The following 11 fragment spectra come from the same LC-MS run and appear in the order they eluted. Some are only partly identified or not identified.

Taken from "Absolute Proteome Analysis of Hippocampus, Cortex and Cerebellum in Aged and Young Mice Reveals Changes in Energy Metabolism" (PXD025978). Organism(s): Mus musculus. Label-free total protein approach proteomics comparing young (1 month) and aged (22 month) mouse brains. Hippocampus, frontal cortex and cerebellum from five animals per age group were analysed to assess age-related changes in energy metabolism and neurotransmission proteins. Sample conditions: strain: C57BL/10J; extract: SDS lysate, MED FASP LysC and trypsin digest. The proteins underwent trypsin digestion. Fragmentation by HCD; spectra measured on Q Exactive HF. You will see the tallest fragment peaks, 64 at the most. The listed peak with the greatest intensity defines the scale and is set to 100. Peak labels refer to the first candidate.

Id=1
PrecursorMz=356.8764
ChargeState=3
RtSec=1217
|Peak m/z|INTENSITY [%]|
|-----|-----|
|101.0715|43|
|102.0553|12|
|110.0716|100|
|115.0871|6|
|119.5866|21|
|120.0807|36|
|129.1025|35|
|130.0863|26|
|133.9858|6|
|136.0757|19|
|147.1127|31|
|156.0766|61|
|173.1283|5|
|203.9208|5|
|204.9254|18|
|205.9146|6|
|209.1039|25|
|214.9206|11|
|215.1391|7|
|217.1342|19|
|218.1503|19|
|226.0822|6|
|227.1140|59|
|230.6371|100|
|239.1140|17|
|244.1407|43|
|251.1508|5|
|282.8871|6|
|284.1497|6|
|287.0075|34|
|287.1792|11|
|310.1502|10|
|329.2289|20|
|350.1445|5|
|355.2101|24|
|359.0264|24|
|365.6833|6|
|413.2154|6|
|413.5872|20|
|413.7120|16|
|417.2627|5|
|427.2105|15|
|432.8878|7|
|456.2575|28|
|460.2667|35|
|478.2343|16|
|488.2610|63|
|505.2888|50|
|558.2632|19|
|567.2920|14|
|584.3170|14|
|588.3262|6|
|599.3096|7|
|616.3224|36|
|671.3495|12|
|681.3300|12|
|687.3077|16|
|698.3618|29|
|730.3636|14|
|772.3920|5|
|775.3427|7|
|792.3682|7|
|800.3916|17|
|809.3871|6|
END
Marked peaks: none made
Proposed peptide: none found

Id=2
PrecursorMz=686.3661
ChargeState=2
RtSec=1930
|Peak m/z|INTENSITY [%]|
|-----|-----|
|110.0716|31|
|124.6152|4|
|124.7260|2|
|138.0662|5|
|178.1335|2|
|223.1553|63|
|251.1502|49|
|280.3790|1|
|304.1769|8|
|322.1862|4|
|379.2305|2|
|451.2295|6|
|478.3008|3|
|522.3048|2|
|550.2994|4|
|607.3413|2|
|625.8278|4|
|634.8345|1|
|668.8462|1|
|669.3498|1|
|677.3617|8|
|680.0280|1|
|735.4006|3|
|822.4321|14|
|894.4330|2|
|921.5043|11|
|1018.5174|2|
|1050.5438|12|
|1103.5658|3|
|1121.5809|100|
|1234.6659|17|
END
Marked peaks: none made
Proposed peptide: unassigned

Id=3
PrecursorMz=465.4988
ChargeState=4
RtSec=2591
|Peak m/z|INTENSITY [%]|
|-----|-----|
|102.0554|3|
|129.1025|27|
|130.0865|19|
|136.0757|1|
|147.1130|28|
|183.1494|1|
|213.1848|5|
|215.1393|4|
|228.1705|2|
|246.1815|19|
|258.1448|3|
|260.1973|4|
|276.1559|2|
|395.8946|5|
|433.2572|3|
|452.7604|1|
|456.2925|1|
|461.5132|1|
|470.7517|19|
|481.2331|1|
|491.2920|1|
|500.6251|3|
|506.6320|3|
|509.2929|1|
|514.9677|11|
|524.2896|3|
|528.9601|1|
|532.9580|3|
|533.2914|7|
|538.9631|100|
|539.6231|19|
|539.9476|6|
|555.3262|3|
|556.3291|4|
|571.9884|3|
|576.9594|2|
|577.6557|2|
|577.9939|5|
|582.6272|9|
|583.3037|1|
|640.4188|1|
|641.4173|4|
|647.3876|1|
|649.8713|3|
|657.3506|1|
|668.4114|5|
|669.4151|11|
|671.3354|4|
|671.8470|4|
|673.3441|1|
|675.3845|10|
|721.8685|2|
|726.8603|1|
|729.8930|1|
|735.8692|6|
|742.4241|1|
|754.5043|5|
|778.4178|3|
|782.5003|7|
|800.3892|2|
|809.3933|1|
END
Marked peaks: none made
Proposed peptide: not identified

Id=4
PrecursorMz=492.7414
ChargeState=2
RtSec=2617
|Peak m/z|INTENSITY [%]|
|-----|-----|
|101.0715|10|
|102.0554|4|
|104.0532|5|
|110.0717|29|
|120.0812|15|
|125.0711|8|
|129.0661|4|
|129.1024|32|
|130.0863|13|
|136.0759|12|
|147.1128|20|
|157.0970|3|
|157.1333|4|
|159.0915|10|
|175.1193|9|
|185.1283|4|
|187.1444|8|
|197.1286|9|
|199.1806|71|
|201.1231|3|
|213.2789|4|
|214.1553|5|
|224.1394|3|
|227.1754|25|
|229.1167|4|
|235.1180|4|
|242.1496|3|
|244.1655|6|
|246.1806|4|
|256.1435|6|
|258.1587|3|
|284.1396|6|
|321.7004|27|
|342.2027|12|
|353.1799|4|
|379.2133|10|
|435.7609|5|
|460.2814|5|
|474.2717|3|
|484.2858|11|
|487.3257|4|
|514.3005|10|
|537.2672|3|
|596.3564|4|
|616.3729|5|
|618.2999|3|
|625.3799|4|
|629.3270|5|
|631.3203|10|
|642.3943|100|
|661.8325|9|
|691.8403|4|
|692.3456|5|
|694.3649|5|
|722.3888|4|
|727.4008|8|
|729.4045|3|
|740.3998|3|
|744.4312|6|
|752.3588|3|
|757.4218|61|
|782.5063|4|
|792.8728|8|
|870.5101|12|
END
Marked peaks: none made
Proposed peptide: not identified

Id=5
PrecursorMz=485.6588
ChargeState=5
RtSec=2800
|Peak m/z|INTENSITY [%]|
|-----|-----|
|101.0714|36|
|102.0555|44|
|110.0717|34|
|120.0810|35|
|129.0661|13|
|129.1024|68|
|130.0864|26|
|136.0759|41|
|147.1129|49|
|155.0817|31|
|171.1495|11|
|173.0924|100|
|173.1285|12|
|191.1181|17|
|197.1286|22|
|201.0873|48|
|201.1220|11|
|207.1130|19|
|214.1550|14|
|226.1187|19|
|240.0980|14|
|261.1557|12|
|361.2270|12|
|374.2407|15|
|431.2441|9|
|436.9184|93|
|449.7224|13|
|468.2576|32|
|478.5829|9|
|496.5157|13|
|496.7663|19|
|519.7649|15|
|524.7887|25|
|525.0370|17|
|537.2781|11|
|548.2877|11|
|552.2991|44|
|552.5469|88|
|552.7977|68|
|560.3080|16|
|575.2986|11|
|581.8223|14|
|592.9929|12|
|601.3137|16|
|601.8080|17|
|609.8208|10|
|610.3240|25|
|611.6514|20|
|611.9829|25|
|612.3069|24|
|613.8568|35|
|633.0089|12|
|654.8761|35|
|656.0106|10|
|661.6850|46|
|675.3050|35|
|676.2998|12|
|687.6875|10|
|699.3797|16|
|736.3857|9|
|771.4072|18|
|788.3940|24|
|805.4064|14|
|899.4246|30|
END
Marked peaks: y1 at 147.1129; y2 at 261.1557; y3 at 374.2407; y5 at 560.3080; y11^2 at 654.8761; y11^3 at 436.9184; y18^3 at 661.6850; y19^3 at 699.3797; b2 at 201.0873; y1-H2O at 129.1024; y1-NH3 at 130.0864; a2 at 173.0924; imm(Q) at 101.0714; imm(E) at 102.0555; imm(H) at 110.0717
Proposed peptide: AEQLSAARSSDLRLQTHADLNK (90%)

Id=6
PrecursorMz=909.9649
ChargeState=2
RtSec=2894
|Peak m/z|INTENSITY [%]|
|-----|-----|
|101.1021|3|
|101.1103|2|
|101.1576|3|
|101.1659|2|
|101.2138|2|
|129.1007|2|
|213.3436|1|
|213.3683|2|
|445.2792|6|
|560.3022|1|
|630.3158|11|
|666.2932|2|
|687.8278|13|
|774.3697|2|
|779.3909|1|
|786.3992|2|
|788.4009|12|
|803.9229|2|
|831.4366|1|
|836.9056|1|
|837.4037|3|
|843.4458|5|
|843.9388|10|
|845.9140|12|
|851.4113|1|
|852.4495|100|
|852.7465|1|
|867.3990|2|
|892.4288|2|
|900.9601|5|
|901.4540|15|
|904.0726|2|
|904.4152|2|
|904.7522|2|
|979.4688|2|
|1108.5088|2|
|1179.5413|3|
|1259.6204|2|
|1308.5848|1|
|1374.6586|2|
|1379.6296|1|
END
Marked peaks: y4 at 445.2792; y5 at 560.3022; y7 at 786.3992; y13^2 at 803.9229; y14^2 at 852.4495; b10 at 1259.6204; b10^2 at 630.3158; b11 at 1374.6586; b11^2 at 687.8278; b14^2 at 836.9056; y1-H2O at 129.1007; y14-H2O^2 at 843.4458; y14-NH3^2 at 843.9388; parent-H2O^2 at 900.9601; parent-NH3^2 at 901.4540
Proposed peptide: DPTRIYRMPEDQVAK (90%)

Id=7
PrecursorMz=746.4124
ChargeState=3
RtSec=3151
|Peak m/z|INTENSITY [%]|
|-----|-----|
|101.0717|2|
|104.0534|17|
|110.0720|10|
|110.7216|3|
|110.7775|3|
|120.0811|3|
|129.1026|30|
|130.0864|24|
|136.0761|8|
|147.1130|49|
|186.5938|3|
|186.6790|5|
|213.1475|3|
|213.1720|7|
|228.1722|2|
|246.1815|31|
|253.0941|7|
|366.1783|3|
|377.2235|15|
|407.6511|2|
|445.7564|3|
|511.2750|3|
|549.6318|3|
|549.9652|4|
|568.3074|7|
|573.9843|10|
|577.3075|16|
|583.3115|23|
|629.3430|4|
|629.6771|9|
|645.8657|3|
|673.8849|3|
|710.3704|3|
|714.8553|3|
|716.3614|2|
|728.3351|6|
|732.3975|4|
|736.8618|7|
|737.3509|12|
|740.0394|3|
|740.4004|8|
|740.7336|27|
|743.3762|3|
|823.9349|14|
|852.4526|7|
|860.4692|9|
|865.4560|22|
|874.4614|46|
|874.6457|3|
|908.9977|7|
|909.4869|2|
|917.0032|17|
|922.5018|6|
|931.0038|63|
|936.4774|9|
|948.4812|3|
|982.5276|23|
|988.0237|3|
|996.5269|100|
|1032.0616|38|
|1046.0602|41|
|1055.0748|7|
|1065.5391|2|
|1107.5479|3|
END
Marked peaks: y1 at 147.1130; y2 at 246.1815; y3 at 377.2235; b8^2 at 445.7564; b9^2 at 511.2750; b11^2 at 645.8657; b15^2 at 823.9349; b16^2 at 874.4614; b17^2 at 931.0038; b18^2 at 996.5269; b19^2 at 1046.0602; y1-NH3 at 130.0864; y2-H2O at 228.1722; y18-H2O^2 at 1032.0616; b16-H2O^2 at 865.4560; a2 at 129.1026; parent-H2O^3 at 740.4004; parent-NH3^3 at 740.7336; imm(Q) at 101.0717; imm(M) at 104.0534; imm(H) at 110.0720
Proposed peptide: VGHRQVVNMIRQGGNTLMVK (90%)

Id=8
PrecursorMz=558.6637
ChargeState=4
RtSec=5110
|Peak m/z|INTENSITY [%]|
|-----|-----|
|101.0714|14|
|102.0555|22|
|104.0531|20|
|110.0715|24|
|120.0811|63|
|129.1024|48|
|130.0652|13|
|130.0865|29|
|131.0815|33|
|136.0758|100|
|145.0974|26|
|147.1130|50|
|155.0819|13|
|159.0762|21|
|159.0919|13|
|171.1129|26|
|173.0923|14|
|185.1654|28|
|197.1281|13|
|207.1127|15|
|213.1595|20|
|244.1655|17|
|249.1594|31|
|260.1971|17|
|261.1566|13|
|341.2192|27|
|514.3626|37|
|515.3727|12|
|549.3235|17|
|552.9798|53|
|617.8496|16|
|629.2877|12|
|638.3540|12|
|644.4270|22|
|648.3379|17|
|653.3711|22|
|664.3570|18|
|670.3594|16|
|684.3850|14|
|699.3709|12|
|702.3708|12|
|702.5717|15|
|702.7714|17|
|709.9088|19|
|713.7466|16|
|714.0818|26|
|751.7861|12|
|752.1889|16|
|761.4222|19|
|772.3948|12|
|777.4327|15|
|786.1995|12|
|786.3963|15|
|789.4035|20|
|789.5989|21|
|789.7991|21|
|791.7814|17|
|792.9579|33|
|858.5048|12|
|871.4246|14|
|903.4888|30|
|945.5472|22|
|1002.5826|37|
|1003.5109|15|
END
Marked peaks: none made
Proposed peptide: unassigned

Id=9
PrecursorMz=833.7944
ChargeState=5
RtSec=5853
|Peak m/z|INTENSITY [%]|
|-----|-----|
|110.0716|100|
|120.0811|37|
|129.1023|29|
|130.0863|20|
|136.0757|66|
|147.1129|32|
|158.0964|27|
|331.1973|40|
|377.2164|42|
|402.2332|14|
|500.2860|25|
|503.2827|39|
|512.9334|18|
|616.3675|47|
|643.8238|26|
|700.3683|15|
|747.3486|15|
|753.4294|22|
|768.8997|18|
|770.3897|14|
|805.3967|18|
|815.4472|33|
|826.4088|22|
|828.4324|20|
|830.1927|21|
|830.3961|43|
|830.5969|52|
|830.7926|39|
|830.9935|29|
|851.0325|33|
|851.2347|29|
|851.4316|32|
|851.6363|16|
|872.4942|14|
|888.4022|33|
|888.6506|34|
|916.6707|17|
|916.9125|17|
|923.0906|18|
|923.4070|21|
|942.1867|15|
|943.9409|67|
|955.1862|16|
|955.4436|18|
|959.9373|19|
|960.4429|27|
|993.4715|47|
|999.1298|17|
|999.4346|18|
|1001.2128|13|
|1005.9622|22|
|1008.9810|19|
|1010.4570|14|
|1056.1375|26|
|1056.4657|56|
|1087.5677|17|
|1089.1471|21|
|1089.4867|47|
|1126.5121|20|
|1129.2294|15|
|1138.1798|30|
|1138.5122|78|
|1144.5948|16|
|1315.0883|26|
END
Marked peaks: y1 at 147.1129; y3 at 331.1973; y4 at 402.2332; y5 at 503.2827; y6 at 616.3675; y7 at 753.4294; y7^2 at 377.2164; y9^2 at 500.2860; y12^2 at 643.8238; y13^2 at 700.3683; y14^2 at 768.8997; y14^3 at 512.9334; y15^2 at 826.4088; y18^2 at 1008.9810; b16^2 at 943.9409; b17^2 at 993.4715; b19^2 at 1126.5121; b22^2 at 1315.0883; b24^3 at 960.4429; b27^3 at 1056.1375; b28^3 at 1089.1471; b29^3 at 1138.1798; y1-H2O at 129.1023; y1-NH3 at 130.0863; parent-H2O^5 at 830.1927; parent-NH3^5 at 830.3961; imm(H) at 110.0716; imm(F) at 120.0811; imm(Y) at 136.0757; parent-NH3^5 isotope at 830.5969; parent-NH3^5 2nd isotope at 830.7926; parent-NH3^5 3rd isotope at 830.9935; b27^3 isotope at 1056.4657; b28^3 isotope at 1089.4867; b29^3 isotope at 1138.5122
Proposed peptide: EGVRTYGFRSPQETYDVYCYVDHLDGDVFHITAPSK (90%)

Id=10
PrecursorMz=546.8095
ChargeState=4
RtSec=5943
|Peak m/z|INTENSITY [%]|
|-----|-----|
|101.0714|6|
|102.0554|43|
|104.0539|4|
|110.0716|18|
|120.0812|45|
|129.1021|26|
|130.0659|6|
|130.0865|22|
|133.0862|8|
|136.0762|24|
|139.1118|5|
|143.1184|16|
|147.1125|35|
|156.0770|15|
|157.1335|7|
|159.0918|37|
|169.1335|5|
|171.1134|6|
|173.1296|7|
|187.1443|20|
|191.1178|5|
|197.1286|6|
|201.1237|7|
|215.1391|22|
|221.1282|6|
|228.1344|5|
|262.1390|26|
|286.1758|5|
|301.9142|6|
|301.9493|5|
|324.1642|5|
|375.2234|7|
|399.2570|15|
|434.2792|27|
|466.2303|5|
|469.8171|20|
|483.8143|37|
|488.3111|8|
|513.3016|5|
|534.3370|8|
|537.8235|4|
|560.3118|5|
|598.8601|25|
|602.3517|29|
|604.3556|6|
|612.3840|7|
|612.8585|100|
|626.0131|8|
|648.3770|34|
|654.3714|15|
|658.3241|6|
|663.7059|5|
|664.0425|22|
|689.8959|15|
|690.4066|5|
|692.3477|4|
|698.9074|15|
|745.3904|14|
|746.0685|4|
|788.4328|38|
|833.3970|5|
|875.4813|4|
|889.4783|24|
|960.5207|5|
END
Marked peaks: y1 at 147.1125; y2 at 262.1390; y3 at 375.2234; y4 at 488.3111; y5 at 602.3517; y6 at 788.4328; y7 at 889.4783; y8 at 960.5207; b8^2 at 434.2792; b9^2 at 483.8143; b11^2 at 612.8585; b12^2 at 648.3770; b13^2 at 698.9074; y1-H2O at 129.1021; y1-NH3 at 130.0865; b13-H2O^2 at 689.8959; internal NL at 228.1344; imm(E) at 102.0554; imm(W) at 159.0918
Proposed peptide: RARVLLASVEEATWNLLDK (99%)

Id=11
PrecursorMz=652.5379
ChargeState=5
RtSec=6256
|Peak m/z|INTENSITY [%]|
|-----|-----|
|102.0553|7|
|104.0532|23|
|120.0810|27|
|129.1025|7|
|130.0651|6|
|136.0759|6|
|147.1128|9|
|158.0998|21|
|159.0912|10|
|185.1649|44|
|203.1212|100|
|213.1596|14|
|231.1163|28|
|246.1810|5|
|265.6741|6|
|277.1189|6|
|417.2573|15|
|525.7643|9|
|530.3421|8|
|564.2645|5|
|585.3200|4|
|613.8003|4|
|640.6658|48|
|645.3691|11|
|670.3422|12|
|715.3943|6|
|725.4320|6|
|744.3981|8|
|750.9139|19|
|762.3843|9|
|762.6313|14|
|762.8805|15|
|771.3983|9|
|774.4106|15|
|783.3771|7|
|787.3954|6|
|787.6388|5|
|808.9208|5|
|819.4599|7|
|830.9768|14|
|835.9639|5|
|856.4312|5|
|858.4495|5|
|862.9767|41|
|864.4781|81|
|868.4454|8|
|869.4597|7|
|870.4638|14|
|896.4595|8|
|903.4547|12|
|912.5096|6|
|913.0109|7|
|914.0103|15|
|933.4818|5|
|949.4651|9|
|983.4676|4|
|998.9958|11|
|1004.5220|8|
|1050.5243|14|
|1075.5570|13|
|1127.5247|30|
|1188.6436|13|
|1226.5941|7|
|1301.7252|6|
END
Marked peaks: none made
Proposed peptide: no peptide assigned
Seems to contain ions of: MVGGIAQIIAAQEEMLRK (3+, m/z 653.36): y1 at 147.1128; b2 at 231.1163; y7 at 933.4818; y8 at 1004.5220; y9 at 1075.5570; y10 at 1188.6436; y11 at 1301.7252